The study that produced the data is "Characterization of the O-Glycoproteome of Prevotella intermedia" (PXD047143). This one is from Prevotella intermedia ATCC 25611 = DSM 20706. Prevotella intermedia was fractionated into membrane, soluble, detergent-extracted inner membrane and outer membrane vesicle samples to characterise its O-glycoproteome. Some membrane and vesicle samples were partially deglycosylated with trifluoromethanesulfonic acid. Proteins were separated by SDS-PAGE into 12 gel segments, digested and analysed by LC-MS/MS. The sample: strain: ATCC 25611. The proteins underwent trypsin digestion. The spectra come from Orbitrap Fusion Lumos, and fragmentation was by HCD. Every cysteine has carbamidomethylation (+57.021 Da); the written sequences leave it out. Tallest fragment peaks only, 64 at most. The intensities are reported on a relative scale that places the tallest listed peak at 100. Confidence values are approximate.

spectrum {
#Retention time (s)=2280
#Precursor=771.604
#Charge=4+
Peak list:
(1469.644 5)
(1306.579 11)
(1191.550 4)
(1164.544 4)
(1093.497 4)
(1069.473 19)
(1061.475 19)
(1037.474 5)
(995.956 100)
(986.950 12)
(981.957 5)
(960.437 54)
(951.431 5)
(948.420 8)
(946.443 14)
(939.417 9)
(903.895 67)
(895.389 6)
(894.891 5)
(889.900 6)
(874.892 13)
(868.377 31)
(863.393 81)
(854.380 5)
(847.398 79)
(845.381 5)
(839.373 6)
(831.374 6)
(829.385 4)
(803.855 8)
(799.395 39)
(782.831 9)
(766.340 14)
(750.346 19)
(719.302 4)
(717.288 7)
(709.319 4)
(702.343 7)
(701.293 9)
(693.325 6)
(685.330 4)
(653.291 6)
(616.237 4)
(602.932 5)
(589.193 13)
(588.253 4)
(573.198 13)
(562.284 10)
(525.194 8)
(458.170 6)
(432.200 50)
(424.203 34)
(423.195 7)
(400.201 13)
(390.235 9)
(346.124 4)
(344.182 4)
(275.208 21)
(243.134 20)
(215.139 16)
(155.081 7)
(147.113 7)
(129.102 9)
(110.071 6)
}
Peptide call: IETEDKDFNVDYHEAIAMVPGM[Oxidation]GDDKK (0.55); IETEDKDFNVDYHEAIAM[Oxidation]VPGMGDDKK (0.45)
These differ only in where the modification sits.
Neutral mass: 3082.387 Da
Fragment assignments for the first candidate:
- y1, 147.113
- y2, 275.208
- y3, 390.235
- y5, 562.284
- y6, 709.319
- y7, 766.340
- y8, 863.393
- y8^2+, 432.200
- y10, 1093.497
- y11, 1164.544
- b2, 243.134
- b3, 344.182
- b5, 588.253
- b7, 831.374
- b10, 1191.550
- b11, 1306.579
- b12, 1469.644
- b13^2+, 803.855
- b14^2+, 868.377
- b15^2+, 903.895
- b15^3+, 602.932
- b16^2+, 960.437
- b17^2+, 995.956
- b18^2+, 1061.475
- y1-H2O, 129.102
- y7-CH4SO, 702.343
- y8-CH4SO, 799.395
- y8-H2O, 845.381
- y8-CH4SO^2+, 400.201
- y8-H2O^2+, 423.195
- b15-H2O^2+, 894.891
- b15-NH3^2+, 895.389
- b16-H2O^2+, 951.431
- b17-H2O^2+, 986.950
- a2, 215.139
- internal PG, 155.081
- internal TED, 346.124
- internal PGM[Oxidation]GDD, 589.193
- Imm-H, 110.071